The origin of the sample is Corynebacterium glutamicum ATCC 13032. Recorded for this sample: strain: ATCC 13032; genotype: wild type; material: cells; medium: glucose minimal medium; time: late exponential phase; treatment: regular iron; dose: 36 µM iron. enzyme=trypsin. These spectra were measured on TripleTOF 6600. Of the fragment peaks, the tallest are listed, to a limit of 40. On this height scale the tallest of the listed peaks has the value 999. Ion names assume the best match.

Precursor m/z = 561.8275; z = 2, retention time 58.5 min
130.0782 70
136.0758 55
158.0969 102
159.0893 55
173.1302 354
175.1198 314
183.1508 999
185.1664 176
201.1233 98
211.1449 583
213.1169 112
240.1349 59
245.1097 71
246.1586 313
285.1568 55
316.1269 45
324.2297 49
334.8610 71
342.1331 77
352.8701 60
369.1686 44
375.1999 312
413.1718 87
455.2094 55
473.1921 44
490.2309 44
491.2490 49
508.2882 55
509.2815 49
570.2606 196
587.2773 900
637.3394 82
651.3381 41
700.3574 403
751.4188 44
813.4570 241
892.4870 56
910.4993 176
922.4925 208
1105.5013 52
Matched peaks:
- internal PI-CO, 183.1508
- y5, 587.2773
- internal PI, 211.1449
- y6, 700.3574
- y1, 175.1198
- y2, 246.1586
- y3, 375.1999
- y7, 813.4570
- y5-NH3, 570.2606
- a2, 185.1664
- y8, 910.4993
- internal PDEA, 413.1718
- internal PDE, 342.1331
- y8-H2O, 892.4870
- internal PII, 324.2297
- y4, 490.2309
- y4-NH3, 473.1921
Suggested sequence: LVPIIPDEAR (very strong, 99%)
Elemental formula: C51H87N13O15; Theoretical neutral mass: 1121.6445 Da; Precursor error: -3.6 ppm; Matched intensity: 73%; Bond coverage: 8 of 9; Protein match: Pyruvate dehydrogenase E1 component (aceE, Q8NNF6); Location: 543-552; Taxon: Corynebacterium glutamicum; Observed mass: 1121.640 Da; Order not shown by the fragments: L1-V2